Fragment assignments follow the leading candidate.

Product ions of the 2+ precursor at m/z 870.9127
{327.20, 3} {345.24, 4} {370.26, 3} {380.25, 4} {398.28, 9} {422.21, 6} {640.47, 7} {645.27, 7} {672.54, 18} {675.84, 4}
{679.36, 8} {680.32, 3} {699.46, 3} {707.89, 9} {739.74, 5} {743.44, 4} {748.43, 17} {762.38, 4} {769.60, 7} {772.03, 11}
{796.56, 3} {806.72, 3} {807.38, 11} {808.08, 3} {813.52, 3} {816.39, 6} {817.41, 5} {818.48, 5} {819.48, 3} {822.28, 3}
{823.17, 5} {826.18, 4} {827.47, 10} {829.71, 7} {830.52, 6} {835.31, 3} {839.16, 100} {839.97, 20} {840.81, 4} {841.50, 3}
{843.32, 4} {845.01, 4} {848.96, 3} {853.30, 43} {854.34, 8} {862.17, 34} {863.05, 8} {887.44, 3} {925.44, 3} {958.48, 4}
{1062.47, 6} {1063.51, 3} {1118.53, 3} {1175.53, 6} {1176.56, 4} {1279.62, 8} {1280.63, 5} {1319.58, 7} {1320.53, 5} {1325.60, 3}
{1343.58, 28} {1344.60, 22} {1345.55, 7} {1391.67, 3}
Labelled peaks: 422.21 is y(4) | 679.36 is y(7) | 816.39 is y(8) | 887.44 is y(9) | 958.48 is y(10) | 1118.53 is y(11) | 1175.53 is y(12) | 1343.58 is y(14) | 672.54 is y(14)^2 | 707.89 is y(15)^2 | 743.44 is y(16)^2 | 772.03 is y(17)^2 | 327.20 is b(4) | 398.28 is b(5) | 925.44 is b(11) | 1062.47 is b(12) | 1319.58 is b(15) | 1325.60 is y(14)-H2O | 380.25 is b(5)-H2O | 370.26 is a(5) | 862.17 is precursor-H2O^2 | 680.32 is y(7) iso1 | 1063.51 is b(12) iso1 | 1176.56 is y(12) iso1 | 1320.53 is b(15) iso1 | 1344.60 is y(14) iso1
Match: PTGAAPAGC[Carbamidomethyl]AAHSAVAM[Oxidation]GK
ID confidence: 99%
Chemical formula: C71H117N23O24S2
Share of listed intensity explained: 38%
Backbone bonds with an ion: 11 of 18
Neutral mass: 1739.811 Da
Peptide ends: one end was not made by the enzyme
Order not fixed by the main ion series: P1-T2, P6-A7, S13-V15, A16-K19

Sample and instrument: Experimental condition: run type: standard; material: synthetic tryptic peptide pool. Precursors were fragmented using CID; instrument: Orbitrap Fusion ETD. Low-resolution MS/MS; allow 0.5 m/z on fragment masses. These are synthetic peptides, not a digest.